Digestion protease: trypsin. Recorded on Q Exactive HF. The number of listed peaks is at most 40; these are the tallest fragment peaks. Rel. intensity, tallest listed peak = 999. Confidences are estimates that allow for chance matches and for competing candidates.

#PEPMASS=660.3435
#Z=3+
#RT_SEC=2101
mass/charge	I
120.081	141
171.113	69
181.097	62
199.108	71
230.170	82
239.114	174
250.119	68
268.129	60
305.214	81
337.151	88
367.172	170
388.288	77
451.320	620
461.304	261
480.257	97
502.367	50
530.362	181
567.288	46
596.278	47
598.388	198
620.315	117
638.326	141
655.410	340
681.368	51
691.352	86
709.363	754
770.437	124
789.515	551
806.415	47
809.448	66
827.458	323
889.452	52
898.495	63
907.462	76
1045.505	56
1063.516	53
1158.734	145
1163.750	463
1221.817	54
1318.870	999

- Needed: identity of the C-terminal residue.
  Lysine, written K.

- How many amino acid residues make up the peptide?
  Its length is 17 residues.

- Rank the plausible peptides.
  {"THQISAAPTSSAGDGFK[+304.2071]": "secure"}

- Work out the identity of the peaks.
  [(709.36, "b7"), (451.32, "y1"), (655.41, "y3"), (827.46, "y5"), (598.39, "y2"), (239.11, "b2"), (367.17, "b3"), (120.08, "Imm-F"), (638.33, "b6"), (770.44, "y4"), (620.32, "b6-H2O"), (480.26, "b4"), (691.35, "b7-H2O"), (305.21, "cleaved tag"), (907.46, "b9"), (199.11, "PT internal"), (171.11, "PT-CO internal"), (809.45, "y5-H2O"), (898.50, "y6"), (181.10, "PT-H2O internal"), (1063.52, "b11-H2O"), (889.45, "b9-H2O"), (681.37, "a7"), (806.42, "b8"), (567.29, "b5")]

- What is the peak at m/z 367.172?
  That's b3 at m/z 367.172, in other words the first 3 residues (THQ), charge 1+.